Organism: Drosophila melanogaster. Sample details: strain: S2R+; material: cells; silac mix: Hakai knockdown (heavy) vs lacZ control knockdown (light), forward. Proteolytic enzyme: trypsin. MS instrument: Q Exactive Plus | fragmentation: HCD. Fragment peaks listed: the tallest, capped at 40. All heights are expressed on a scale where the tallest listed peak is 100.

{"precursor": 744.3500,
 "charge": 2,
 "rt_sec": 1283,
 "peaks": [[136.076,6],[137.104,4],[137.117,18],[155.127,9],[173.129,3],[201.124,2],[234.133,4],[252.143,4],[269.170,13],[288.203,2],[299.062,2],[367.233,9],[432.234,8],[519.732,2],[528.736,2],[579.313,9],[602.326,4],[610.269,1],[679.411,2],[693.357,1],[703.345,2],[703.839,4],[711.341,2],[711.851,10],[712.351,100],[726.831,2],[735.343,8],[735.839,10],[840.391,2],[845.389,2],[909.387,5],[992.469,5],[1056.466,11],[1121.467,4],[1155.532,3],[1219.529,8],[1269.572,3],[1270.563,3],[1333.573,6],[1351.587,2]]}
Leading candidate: SIR(+10)PDNM(ox)SEYNK(+8)
Confidence in the match: 0.99
Other contenders: none
Mods: a heavy SILAC label on R3, oxidation on M7 and a heavy SILAC label on K12
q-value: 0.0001
Peak annotations: 712.351 = precursor-CH4SO^2, 137.117 = y1-H2O, 269.170 = y2, 1056.466 = b9, 735.839 = precursor-NH3^2, 579.313 = b5, 155.127 = y1, 367.233 = b3, 1219.529 = b10, 735.343 = precursor-H2O^2, 432.234 = y3, 136.076 = imm Y, 1333.573 = b11, 992.469 = b9-CH4SO, 909.387 = y7, 252.143 = y2-NH3, 1121.467 = y9, 1155.532 = b10-CH4SO, 173.129 = a2, 1269.572 = y10-H2O, 528.736 = b9^2, 840.391 = b7, 519.732 = b9-H2O^2, 845.389 = y7-CH4SO, 201.124 = b2, 610.269 = b10^2, 693.357 = b6